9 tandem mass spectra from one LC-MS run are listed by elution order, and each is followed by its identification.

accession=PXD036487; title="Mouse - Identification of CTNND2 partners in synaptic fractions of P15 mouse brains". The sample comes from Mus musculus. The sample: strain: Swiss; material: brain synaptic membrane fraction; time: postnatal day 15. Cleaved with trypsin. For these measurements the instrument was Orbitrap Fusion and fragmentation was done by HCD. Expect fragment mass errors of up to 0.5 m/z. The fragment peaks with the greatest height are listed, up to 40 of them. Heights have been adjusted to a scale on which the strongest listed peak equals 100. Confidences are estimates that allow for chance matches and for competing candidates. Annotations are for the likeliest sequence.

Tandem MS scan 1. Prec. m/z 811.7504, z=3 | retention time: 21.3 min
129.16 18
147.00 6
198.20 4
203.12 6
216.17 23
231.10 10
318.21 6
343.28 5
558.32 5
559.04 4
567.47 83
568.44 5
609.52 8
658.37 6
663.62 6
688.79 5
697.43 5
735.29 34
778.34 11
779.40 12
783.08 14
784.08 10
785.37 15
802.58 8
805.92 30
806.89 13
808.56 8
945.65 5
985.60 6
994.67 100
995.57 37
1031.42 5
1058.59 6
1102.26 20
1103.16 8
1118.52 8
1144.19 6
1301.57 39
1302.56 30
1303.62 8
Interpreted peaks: 147.00 -> y1+, 343.28 -> y3+, 558.32 -> y5+, 1031.42 -> y9+, 1118.52 -> y10+, 609.52 -> y11++, 994.67 -> y18++, 663.62 -> y18+++, 1058.59 -> y19++, 1102.26 -> y20++, 735.29 -> y20+++, 778.34 -> y21+++, 231.10 -> b2+, 318.21 -> b3+, 658.37 -> b12++, 1144.19 -> b21++, 129.16 -> y1-H2O+, 985.60 -> y18-H2O++, 203.12 -> a2+, 805.92 -> p-H2O+++
Top candidate: TESKPSVTEKEVSSKEEQSPVK (99%)
Calculated monoisotopic mass: 2432.2282 Da
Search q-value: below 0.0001
Neutral mass: 2432.229 Da

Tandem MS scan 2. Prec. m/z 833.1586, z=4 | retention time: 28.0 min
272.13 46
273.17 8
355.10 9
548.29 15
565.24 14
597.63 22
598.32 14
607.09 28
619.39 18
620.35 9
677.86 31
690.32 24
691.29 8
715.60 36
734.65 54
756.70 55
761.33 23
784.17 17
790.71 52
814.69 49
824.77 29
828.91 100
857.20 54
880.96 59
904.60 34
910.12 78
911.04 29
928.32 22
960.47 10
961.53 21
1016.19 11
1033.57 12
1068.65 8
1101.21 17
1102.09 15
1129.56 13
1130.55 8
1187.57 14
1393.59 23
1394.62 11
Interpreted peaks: 548.29 -> y5+, 619.39 -> y6+, 690.32 -> y7+, 761.33 -> y8+, 961.53 -> y10+, 1129.56 -> y12+, 565.24 -> y12++, 756.70 -> y16++, 824.77 -> y17++, 1033.57 -> b9+, 910.12 -> b16++, 607.09 -> b16+++, 1016.19 -> b18++, 677.86 -> b18+++, 715.60 -> b19+++, 1101.21 -> b20++, 734.65 -> b20+++, 790.71 -> b22+++, 857.20 -> b24+++, 880.96 -> b25+++, 904.60 -> b26+++, 928.32 -> b27+++, 828.91 -> p-H2O++++, 620.35 -> y6+ isotope, 691.29 -> y7+ isotope, 1130.55 -> y12+ isotope
Top candidate: NSPVERPPRASHSEHHPDLGPAAEAAASQASR (90%)
Calculated monoisotopic mass: 3328.6046 Da
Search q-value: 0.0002
Neutral mass: 3328.605 Da

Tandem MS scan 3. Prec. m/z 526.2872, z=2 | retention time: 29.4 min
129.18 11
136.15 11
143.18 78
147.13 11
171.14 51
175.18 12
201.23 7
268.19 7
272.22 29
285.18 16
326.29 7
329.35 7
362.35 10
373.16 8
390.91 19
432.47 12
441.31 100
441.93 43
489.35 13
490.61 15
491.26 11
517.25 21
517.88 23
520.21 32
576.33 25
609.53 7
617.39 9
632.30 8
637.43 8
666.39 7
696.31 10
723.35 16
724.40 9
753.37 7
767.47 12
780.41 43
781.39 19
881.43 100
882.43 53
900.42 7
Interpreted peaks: 147.13 -> y1+, 489.35 -> y3+, 576.33 -> y4+, 723.35 -> y5+, 362.35 -> y5++, 780.41 -> y6+, 390.91 -> y6++, 881.43 -> y7+, 441.31 -> y7++, 491.26 -> y8++, 171.14 -> b2+, 272.22 -> b3+, 329.35 -> b4+, 129.18 -> y1-H2O+, 285.18 -> y2-H2O+, 432.47 -> y7-H2O++, 143.18 -> a2+, 517.25 -> p-H2O++, 724.40 -> y5+ isotope, 781.39 -> y6+ isotope, 882.43 -> y7+ isotope
Top candidate: AVTGFSWRK (99%)
Calculated monoisotopic mass: 1050.5611 Da
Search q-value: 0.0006
Neutral mass: 1050.560 Da

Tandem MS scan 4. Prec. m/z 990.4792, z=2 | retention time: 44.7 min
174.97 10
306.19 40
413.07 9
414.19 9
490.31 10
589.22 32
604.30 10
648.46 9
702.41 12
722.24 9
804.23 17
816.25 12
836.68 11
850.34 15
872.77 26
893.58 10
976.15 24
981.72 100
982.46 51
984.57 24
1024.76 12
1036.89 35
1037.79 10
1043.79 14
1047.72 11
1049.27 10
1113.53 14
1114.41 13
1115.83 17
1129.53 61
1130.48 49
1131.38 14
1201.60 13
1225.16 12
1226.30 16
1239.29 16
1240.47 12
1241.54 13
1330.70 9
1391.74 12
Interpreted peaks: 174.97 -> y1+, 306.19 -> y2+, 589.22 -> y5+, 702.41 -> y6+, 1201.60 -> y10+, 648.46 -> b5+, 1391.74 -> b11+, 981.72 -> p-H2O++, 982.46 -> p-NH3++
Top candidate: QVEQYMSFHKLPADMR (90%)
Calculated monoisotopic mass: 1978.9393 Da
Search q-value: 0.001
Neutral mass: 1978.944 Da

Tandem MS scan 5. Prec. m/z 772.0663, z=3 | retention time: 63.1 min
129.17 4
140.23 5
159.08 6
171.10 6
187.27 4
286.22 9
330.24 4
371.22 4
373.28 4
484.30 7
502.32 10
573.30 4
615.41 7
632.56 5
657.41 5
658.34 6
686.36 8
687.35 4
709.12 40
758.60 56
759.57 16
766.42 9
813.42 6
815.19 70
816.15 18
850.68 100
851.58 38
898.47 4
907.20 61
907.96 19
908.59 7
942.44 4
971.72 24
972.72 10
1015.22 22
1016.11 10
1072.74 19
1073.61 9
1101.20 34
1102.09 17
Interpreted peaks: 942.44 -> y9+, 657.41 -> y12++, 709.12 -> y13++, 758.60 -> y14++, 815.19 -> y15++, 850.68 -> y16++, 907.20 -> y17++, 971.72 -> y18++, 1015.22 -> y19++, 1072.74 -> y20++, 1101.20 -> y21++, 171.10 -> b2+, 286.22 -> b3+, 373.28 -> b4+, 502.32 -> b5+, 615.41 -> b6+, 686.36 -> b7+, 898.47 -> b9+, 484.30 -> b5-H2O+, 658.34 -> a7+, 766.42 -> p-H2O+++
Top candidate: LGDSELALVCSQRPASLSQSPR (99%)
Calculated monoisotopic mass: 2313.1747 Da
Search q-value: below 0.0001
Neutral mass: 2313.177 Da

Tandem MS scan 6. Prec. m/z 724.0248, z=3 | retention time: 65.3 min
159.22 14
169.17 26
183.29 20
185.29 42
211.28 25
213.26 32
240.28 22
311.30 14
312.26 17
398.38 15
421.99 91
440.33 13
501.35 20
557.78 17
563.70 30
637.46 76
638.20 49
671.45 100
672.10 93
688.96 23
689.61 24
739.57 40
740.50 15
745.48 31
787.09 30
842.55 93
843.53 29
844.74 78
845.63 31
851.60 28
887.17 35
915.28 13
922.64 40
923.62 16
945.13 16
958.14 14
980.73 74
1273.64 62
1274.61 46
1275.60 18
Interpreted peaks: 1273.64 -> y11+, 637.46 -> y11++, 787.09 -> y14++, 851.60 -> y15++, 887.17 -> y16++, 922.64 -> y17++, 958.14 -> y18++, 671.45 -> y19+++, 398.38 -> b5+, 842.55 -> b17++, 440.33 -> b10-H2O++, 1274.61 -> y11+ isotope
Top candidate: ASPAAAEEAVPEWASCLKSPR (90%)
Calculated monoisotopic mass: 2169.0525 Da
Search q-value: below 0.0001
Neutral mass: 2169.053 Da

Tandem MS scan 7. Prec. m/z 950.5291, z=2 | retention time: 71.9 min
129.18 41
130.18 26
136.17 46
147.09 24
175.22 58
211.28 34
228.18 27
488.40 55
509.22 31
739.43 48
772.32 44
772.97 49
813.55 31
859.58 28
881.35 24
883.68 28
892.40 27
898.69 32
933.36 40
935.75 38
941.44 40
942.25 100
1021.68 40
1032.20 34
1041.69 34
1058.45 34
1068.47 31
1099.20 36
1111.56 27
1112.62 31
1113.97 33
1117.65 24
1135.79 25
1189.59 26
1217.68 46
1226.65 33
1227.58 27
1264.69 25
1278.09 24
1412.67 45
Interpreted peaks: 175.22 -> y1+, 488.40 -> y4+, 859.58 -> y7+, 228.18 -> b2+, 772.32 -> b7+, 1041.69 -> b9+, 1412.67 -> b12+, 211.28 -> b2-NH3+, 941.44 -> p-H2O++
Top candidate: VQESTQVLRELEISLR (90%)
Calculated monoisotopic mass: 1899.0425 Da
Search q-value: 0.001
Neutral mass: 1899.044 Da

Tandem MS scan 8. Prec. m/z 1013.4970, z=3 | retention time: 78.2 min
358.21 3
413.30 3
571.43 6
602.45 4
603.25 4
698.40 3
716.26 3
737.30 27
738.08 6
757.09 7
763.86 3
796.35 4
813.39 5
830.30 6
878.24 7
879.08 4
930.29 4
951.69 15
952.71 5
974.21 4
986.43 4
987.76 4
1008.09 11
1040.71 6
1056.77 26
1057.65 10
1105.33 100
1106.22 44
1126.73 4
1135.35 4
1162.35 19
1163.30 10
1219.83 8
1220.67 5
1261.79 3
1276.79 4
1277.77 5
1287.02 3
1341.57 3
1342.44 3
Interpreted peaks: 602.45 -> y10++, 757.09 -> y13++, 878.24 -> y15++, 951.69 -> y16++, 1008.09 -> y17++, 1056.77 -> y18++, 1105.33 -> y19++, 737.30 -> y19+++, 1162.35 -> y20++, 1219.83 -> y21++, 1276.79 -> y22++, 358.21 -> b3+, 716.26 -> b6+, 830.30 -> b7+, 763.86 -> b13++, 698.40 -> b6-H2O+
Top candidate: LEDENDNPPIFNQPVIELSVSENNRR (90%)
Calculated monoisotopic mass: 3037.4741 Da
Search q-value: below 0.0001
Neutral mass: 3037.469 Da

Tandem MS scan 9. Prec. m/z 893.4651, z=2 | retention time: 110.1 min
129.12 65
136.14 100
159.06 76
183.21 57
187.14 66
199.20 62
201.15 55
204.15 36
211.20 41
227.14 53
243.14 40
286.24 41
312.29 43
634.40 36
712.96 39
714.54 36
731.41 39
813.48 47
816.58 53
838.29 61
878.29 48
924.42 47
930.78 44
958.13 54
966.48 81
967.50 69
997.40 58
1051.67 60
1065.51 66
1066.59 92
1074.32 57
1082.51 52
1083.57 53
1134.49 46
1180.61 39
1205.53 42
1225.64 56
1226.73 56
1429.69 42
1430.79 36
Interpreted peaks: 1051.67 -> y9+, 1225.64 -> y11+, 1429.69 -> y13+, 187.14 -> b2+, 286.24 -> b3+, 159.06 -> a2+, 1430.79 -> y13+ isotope
Top candidate: SVVAGFSSGFMVLLDTR (90%)
Calculated monoisotopic mass: 1784.9131 Da
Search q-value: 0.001
Neutral mass: 1784.916 Da